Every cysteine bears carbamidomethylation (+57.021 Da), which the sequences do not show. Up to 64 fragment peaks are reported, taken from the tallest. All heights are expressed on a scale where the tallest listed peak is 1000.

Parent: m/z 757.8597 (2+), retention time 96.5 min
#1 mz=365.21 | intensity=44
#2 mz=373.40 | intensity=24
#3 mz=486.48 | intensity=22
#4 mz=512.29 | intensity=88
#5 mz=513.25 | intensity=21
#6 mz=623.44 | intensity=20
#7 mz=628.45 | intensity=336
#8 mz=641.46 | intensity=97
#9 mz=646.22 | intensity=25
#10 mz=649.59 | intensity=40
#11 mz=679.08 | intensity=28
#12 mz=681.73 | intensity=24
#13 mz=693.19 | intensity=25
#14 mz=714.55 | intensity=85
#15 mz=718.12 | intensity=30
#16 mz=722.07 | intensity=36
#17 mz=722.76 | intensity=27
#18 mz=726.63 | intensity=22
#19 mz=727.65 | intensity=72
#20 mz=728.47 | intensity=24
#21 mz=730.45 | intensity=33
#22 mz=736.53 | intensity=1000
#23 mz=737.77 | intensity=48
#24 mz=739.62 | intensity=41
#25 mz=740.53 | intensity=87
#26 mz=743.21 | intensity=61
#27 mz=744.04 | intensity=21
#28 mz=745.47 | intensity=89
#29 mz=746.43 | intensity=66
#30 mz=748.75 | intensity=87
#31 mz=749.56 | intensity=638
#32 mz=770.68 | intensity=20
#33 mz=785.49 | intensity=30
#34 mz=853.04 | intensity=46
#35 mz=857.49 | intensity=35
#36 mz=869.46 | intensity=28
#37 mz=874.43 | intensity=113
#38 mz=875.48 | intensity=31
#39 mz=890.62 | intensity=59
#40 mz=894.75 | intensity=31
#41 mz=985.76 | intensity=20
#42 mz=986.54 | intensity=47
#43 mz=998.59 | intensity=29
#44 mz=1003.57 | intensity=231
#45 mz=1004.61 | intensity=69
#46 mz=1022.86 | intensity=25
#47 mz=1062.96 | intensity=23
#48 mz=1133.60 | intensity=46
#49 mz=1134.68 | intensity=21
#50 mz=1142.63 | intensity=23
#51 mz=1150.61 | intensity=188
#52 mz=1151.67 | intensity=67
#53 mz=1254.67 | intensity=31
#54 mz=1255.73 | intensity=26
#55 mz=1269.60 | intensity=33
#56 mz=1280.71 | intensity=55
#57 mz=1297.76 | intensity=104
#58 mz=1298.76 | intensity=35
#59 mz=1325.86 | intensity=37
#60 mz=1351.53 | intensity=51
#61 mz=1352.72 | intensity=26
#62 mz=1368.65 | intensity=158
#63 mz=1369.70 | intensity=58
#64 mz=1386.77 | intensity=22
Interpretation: [Carbamyl]-SETREVEEFFAK, probability 85% or something else, probability 15%
Chemical formula: C66H99N17O24 | Monoisotopic mass: 1513.7049 Da | Precursor mass error: -0.0 ppm | Explained intensity: 41% | Bonds covered: 8 of 11 | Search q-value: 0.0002 | Protein match: Adenylosuccinate lyase (purB, P12047) | Position in protein: 246-257 | Species: Bacillus subtilis | Measured neutral mass: 1513.705 Da | Order not shown by the fragments: S1-R4
Ion assignments:
365.21  y3
512.29  y4
513.25  y4 13C
623.44  y5-H2O
628.45  y10²⁺ or b5-H2O
641.46  y5
745.47  b6
748.75  precursor-H2O²⁺
857.49  b7-NH3
869.46  y7
874.43  b7
875.48  b7 13C
986.54  b8-NH3
998.59  y8
1003.57  b8
1004.61  b8 13C
1133.60  b9-NH3
1134.68  b9-NH3 13C
1150.61  b9
1151.67  b9 13C
1280.71  b10-NH3
1297.76  b10
1298.76  b10 13C
1368.65  b11
1369.70  b11 13C

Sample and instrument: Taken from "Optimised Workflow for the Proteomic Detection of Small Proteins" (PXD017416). organism=Bacillus subtilis subsp. subtilis str. 168. Protease: trypsin. For these spectra the fragmentation method was CID. Fragment masses are of low resolution, good to about 0.5 m/z.